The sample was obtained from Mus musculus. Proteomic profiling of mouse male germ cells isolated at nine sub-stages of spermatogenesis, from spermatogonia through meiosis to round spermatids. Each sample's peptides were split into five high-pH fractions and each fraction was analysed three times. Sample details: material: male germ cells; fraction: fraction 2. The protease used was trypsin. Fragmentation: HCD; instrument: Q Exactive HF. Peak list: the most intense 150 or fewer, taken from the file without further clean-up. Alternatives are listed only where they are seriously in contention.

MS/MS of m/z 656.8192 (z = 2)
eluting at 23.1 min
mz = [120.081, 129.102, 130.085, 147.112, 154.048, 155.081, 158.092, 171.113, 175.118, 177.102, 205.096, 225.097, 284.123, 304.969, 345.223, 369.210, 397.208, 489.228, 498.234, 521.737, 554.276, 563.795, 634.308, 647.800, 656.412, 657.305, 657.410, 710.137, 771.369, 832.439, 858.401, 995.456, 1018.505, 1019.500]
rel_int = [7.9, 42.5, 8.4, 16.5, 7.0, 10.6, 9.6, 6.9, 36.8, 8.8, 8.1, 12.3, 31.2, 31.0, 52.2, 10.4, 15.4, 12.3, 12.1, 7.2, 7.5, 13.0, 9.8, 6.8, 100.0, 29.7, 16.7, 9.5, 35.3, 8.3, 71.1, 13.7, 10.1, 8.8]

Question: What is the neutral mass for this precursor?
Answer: From (m/z − 1.00728) × 2 we get 1311.624 Da.

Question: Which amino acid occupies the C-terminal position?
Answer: Arginine, R.

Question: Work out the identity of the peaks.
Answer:
175.118 y1
345.223 y3
634.308 y6
771.369 y7
858.401 y8
995.456 y9
498.234 y9++
205.096 b2
158.092 y1-NH3
489.228 y9-H2O++
177.102 a2
171.113 int(GL)
225.097 int(HS)
120.081 imm F

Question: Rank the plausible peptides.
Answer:
1. GFIHSHSSDGLR (prob. 0.99)

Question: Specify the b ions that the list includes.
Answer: b2.

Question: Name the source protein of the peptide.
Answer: E3 ubiquitin-protein ligase RNF213 (Rnf213, E9Q555), residues 4754 to 4765 (not unique: other genes encoding it, 1).

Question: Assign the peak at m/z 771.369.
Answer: Peak m/z 771.369 -> y7: the last 7 residues (HSSDGLR), charge 1+.

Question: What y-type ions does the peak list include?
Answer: y1, y3, y6, y7, y8 and y9.